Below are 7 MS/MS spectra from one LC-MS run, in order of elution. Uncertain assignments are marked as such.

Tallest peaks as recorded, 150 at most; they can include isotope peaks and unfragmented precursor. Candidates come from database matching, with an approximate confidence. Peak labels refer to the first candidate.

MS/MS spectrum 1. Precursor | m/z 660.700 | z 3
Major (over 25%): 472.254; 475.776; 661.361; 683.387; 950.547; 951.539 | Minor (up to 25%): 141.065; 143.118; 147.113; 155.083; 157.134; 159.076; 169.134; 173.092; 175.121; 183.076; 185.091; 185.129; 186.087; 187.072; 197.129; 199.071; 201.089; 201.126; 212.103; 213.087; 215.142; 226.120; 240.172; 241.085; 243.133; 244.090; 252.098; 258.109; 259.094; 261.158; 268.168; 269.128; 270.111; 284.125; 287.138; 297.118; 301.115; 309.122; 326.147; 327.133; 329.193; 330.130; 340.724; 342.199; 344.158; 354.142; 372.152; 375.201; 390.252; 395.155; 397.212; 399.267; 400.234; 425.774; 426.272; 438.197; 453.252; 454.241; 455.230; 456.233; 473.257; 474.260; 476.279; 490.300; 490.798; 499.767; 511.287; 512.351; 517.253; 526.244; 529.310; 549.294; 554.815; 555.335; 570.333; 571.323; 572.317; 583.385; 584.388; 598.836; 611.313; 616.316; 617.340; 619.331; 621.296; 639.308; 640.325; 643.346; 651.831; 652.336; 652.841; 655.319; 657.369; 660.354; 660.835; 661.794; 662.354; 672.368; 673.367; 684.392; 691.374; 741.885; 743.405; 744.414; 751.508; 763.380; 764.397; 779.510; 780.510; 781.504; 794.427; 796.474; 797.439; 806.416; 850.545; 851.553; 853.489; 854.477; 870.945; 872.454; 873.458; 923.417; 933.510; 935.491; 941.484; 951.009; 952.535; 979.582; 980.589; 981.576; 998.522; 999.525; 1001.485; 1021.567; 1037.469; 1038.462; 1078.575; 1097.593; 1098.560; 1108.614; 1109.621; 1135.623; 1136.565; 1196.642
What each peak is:
- 147.11: y1
- 261.16: y2
- 268.17: b2-H2O
- 326.15: internal PNN
- 330.13: internal AEE
- 340.72: b6^2
- 375.20: y3
- 390.25: b7^2
- 397.21: internal PVAE
- 399.27: b3
- 425.77: b8^2
- 426.27: b8^2+i
- 454.24: y4-H2O
- 455.23: y4-NH3
- 456.23: y4-NH3+i
- 472.25: y4
- 473.26: y4+i
- 474.26: y4+2i
- 490.30: b9^2
- 490.80: b9^2+i
- 512.35: b4
- 554.82: b10^2
- 571.32: y5
- 583.39: b5
- 584.39: b5+i
- 619.33: b11^2
- 672.37: y6
- 673.37: y6+i
- 743.41: y7
- 744.41: y7+i
- 751.51: a7
- 779.51: b7
- 780.51: b7+i
- 794.43: b15-H2O^2
- 850.55: b8
- 851.55: b8+i
- 872.45: y8
- 873.46: y8+i
- 979.58: b9
- 980.59: b9+i
- 1001.49: y9
- 1108.61: b10
- 1109.62: b10+i
Rank 1: EK[Dimethyl]LIAPVAEEEATVPNNK
Certainty: 0.85
Monoisotopic mass: 1979.0575 Da; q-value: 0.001

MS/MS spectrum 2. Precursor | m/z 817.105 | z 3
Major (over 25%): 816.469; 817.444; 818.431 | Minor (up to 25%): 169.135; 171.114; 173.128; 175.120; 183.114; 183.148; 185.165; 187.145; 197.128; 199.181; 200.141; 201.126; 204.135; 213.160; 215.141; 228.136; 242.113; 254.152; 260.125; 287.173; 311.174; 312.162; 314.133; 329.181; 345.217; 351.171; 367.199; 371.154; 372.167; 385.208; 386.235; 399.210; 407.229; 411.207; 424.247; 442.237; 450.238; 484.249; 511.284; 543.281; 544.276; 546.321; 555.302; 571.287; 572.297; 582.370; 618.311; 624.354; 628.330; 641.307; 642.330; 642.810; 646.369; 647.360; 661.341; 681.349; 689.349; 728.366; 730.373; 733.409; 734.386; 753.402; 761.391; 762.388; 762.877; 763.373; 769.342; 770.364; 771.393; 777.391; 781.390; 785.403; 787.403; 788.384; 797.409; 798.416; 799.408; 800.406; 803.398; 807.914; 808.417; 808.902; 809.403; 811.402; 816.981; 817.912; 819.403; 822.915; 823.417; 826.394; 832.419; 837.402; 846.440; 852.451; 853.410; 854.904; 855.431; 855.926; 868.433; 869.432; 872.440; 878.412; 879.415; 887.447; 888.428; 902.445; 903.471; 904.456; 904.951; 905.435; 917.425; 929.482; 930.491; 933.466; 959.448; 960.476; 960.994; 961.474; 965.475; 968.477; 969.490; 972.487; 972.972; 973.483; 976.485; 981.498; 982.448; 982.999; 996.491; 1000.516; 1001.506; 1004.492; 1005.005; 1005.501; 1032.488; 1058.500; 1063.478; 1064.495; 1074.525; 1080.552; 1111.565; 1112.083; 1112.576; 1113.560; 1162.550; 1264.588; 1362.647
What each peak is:
- 200.14: a2
- 204.14: y2
- 228.14: b2
- 287.17: y3-CH4SO
- 311.17: b3-H2O
- 329.18: b3
- 351.17: y3
- 385.21: internal LEAA
- 424.25: b4-H2O
- 450.24: y4
- 511.28: b5-H2O
- 646.37: y6
- 661.34: y12-H2O^2
- 761.39: y7
- 762.39: y14^2
- 787.40: y15-CH4SO^2
- 819.40: y15^2
- 822.92: y16-CH4SO^2
- 823.42: y16-CH4SO^2+i
- 832.42: y8
- 854.90: y16^2
- 903.47: y9
- 904.46: y17^2
- 904.95: y17^2+i
- 960.99: y18^2
- 1000.52: b19^2
- 1004.49: y19^2
- 1032.49: y10
- 1111.57: y21^2
Rank 1: NITLSLVANPSH[Carbamidomethyl]LEAADPVVM[Oxidation]GK
Certainty: 0.70

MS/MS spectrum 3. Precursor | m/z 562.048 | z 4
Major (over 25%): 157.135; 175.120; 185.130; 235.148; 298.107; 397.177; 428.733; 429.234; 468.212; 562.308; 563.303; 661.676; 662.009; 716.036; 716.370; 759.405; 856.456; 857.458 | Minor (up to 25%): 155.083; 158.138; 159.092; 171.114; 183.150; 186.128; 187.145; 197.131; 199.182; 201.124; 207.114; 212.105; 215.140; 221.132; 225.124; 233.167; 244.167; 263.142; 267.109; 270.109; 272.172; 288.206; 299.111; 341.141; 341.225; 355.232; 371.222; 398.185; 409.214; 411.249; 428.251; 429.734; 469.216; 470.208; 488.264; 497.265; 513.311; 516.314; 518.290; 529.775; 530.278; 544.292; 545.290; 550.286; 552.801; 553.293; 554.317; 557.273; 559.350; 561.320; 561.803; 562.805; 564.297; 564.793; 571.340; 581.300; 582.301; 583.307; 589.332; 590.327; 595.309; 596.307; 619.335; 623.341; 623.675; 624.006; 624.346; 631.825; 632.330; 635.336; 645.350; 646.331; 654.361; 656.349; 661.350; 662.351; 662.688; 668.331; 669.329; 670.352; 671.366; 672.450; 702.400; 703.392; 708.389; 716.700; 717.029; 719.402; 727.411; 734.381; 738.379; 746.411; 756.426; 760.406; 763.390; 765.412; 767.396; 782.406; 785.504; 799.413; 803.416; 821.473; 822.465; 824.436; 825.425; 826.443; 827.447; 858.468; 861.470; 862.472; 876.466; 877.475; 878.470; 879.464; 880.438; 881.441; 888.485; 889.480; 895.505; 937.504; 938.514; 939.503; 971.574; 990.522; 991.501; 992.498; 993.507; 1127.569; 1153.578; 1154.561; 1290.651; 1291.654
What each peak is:
- 175.12: y1
- 212.11: internal PGG
- 235.15: a2
- 263.14: b2
- 288.21: y2
- 428.73: y8^2
- 429.23: y8^2+i
- 429.73: y8^2+2i
- 488.26: y9-H2O^2
- 497.27: y9^2
- 516.31: y4
- 623.34: y16^3
- 623.68: y16^3+i
- 624.01: y16^3+2i
- 624.35: y16^3+3i
- 645.35: y5
- 661.68: y17^3
- 662.01: y17^3+i
- 702.40: b6-H2O
- 716.04: y18^3
- 716.37: y18^3+i
- 716.70: y18^3+2i
- 717.03: y18^3+3i
- 759.41: y7
- 760.41: y7+i
- 763.39: y13^2
- 856.46: y8
- 857.46: y8+i
- 858.47: y8+2i
- 993.51: y9
Rank 1: VYDLTKFLEE[Methyl]HPGGEEVLR
Certainty: 0.35
Also possible: VYDLTKFLE[Methyl]EHPGGEEVLR - 0.35; VYDLTK[Methyl]FLEEHPGGEEVLR - 0.10
Same sequence; the site is what is uncertain.

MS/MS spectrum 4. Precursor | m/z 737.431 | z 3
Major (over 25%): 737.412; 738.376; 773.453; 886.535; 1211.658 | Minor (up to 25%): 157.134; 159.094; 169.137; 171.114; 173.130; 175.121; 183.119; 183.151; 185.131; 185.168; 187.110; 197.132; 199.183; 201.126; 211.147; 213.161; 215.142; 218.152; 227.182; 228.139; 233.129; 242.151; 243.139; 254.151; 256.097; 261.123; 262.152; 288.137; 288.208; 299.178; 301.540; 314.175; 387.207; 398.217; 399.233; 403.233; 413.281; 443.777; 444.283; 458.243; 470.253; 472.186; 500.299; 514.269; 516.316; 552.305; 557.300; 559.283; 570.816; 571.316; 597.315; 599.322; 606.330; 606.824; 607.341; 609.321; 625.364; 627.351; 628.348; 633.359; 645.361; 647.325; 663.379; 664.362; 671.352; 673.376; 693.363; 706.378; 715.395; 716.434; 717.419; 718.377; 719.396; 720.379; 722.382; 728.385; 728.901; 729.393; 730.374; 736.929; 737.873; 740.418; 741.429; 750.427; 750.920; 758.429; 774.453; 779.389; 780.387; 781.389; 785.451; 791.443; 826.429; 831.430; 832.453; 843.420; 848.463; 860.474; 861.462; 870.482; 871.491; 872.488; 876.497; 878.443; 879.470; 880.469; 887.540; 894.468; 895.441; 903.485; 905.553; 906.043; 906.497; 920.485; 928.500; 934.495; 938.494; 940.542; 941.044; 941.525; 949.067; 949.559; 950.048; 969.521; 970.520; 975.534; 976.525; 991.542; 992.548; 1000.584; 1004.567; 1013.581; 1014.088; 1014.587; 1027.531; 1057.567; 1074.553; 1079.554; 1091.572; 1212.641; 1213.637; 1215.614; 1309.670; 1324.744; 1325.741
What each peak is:
- 157.13: a2
- 185.13: b2
- 314.18: b3
- 443.78: y9^2
- 444.28: y9^2+i
- 514.27: b9^2
- 570.82: b10^2
- 571.32: b10^2+i
- 597.32: b11-H2O^2
- 606.33: b11^2
- 716.43: y7
- 740.42: internal PERPFL
- 773.45: y8
- 774.45: y8+i
- 886.54: y9
- 887.54: y9+i
- 905.55: y17^2
- 940.54: y18-NH3^2
- 941.04: y18-NH3^2+i
- 949.07: y18^2
- 1004.57: y19-H2O^2
- 1013.58: y19^2
- 1014.09: y19^2+i
- 1014.59: y19^2+2i
- 1027.53: b9
- 1211.66: b11
- 1324.74: b12
- 1325.74: b12+i
Rank 1: ALESPERPFLAILGGAK[Dimethyl]VADK
Certainty: 0.25
Also possible: ALESPERPFLAILGGAKVADK[Dimethyl] - 0.10
Same sequence; the site is what is uncertain.

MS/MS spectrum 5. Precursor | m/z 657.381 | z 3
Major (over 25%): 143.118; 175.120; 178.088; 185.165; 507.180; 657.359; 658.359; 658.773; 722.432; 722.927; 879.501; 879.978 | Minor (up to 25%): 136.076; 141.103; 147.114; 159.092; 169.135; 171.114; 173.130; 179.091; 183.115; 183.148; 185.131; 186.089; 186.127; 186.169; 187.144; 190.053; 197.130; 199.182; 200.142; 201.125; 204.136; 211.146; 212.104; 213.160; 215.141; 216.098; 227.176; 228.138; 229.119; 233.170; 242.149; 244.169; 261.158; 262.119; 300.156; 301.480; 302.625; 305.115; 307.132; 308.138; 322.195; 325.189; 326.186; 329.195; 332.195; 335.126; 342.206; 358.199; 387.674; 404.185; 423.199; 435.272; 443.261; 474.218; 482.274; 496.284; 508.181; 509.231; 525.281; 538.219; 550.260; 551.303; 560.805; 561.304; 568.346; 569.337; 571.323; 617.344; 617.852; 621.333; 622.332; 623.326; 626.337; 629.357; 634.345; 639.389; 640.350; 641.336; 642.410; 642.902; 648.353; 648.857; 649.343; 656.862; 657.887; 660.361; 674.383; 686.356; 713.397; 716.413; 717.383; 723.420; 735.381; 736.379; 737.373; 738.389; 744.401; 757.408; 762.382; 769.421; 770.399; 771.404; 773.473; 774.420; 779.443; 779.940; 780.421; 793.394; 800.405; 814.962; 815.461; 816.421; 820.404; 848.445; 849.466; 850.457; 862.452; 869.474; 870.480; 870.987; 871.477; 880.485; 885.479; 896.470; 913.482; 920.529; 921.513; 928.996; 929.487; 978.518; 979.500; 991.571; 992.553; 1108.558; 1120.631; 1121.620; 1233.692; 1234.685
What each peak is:
- 175.12: y1
- 185.17: a2
- 186.17: a2+i
- 213.16: b2
- 300.16: internal VEA
- 325.19: internal NPL
- 342.21: b3
- 443.26: internal NAK[Dimethyl]T
- 496.28: y9^2
- 560.81: y10^2
- 617.34: y11^2
- 722.43: y13^2
- 722.93: y13^2+i
- 773.47: y7
- 779.44: y14^2
- 779.94: y14^2+i
- 814.96: y15^2
- 815.46: y15^2+i
- 870.48: y16-H2O^2
- 870.99: y16-H2O^2+i
- 920.53: y8
- 991.57: y9
- 1120.63: y10
- 1233.69: y11
- 1234.69: y11+i
Rank 1: IVEANPLLEAFGNAK[Dimethyl]TVR
Certainty: 0.80

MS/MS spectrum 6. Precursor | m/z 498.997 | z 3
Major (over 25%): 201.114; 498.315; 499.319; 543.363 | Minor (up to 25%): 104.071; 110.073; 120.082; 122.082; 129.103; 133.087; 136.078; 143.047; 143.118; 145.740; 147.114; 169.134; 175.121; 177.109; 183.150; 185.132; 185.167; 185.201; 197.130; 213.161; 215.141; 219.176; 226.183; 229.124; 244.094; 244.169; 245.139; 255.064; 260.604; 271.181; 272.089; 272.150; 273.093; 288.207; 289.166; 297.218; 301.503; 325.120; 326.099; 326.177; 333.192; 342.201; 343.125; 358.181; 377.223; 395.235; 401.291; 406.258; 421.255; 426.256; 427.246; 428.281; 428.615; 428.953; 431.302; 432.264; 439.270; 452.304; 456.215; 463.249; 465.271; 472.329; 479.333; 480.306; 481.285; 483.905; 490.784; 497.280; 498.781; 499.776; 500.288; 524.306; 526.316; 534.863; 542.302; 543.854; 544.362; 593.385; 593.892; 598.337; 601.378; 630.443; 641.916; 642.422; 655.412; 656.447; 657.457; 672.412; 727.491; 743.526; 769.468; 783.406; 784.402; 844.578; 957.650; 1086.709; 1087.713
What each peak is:
- 175.12: y1
- 185.17: a2
- 213.16: b2
- 428.28: y11^3
- 428.62: y11^3+i
- 428.95: y11^3+2i
- 479.33: y8^2
- 543.85: y9^2
- 593.39: y10^2
- 593.89: y10^2+i
- 630.44: y5
- 641.92: y11^2
- 642.42: y11^2+i
- 743.53: y6
- 844.58: y7
- 957.65: y8
- 1086.71: y9
- 1087.71: y9+i
Rank 1: IVPVEITISLLK[Methyl]R
Certainty: 0.80

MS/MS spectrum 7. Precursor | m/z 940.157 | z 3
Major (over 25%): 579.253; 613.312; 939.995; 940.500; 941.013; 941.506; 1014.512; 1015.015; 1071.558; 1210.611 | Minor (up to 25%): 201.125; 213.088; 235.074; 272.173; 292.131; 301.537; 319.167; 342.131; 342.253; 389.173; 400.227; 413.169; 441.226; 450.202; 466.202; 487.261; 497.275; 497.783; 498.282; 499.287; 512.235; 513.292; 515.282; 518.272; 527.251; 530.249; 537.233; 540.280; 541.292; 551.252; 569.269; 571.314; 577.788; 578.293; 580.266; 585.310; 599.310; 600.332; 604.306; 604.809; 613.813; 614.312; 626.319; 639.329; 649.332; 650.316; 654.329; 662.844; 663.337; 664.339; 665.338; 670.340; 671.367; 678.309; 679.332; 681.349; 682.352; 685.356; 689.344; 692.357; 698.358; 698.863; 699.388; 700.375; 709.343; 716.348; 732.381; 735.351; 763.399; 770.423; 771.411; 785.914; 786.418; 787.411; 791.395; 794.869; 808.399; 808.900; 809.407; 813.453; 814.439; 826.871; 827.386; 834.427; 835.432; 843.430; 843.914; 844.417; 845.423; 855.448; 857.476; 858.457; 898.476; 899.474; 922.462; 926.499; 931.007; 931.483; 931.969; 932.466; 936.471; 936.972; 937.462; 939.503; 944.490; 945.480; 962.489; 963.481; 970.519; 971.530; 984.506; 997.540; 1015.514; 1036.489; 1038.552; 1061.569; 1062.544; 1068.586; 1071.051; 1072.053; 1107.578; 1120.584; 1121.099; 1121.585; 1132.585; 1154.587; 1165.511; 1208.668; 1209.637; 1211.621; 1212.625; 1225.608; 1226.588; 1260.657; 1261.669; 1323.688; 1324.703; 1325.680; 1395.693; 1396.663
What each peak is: nothing assigned
Rank 1: unidentified

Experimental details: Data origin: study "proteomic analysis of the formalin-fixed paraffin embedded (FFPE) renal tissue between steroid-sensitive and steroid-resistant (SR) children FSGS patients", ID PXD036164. Origin (species): Homo sapiens. Recorded for this sample: material: kidney biopsy, formalin-fixed paraffin-embedded; clinical group: focal segmental glomerulosclerosis (children). The enzyme used for digestion was trypsin. MS instrument: Q Exactive HF | fragmentation: HCD.